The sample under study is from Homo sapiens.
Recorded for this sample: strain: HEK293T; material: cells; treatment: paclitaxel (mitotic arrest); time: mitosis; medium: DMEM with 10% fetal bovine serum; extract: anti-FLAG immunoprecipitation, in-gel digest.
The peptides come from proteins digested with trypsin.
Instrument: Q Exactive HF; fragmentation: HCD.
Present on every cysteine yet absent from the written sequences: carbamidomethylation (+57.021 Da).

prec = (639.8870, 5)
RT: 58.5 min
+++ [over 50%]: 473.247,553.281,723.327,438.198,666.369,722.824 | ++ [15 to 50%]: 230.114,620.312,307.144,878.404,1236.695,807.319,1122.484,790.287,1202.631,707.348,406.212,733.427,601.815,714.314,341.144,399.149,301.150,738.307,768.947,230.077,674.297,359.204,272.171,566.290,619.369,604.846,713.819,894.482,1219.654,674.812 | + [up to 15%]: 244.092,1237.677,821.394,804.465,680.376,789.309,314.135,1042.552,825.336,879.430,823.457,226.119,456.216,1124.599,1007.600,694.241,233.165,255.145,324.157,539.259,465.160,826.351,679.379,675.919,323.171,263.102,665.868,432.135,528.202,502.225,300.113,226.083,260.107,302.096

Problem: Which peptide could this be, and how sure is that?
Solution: DNSDFDLLTVSETANEPPQDEGNSFNSPR
Confidence in the match: very high

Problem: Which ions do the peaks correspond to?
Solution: 230.077 (b2+), 255.145 (y2-NH3+), 272.171 (y2+), 323.171 (internal PPQ), 324.157 (internal EPP), 341.144 (internal NEP), 359.204 (y3+), 432.135 (b4+), 438.198 (internal NEPP), 456.216 (y4-NH3+), 465.160 (internal SDFD), 473.247 (y4+), 620.312 (y5+), 674.297 (y12++), 694.241 (b6+), 707.348 (y6+), 713.819 (y13-H2O++), 714.314 (y13-NH3++), 722.824 (y13++), 723.327 (y13++ M+1), 789.309 (b7-H2O+), 790.287 (b7-NH3+), 807.319 (b7+), 821.394 (y7+), 878.404 (y8+), 1122.484 (y10+)

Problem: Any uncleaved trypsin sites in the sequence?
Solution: No missed sites.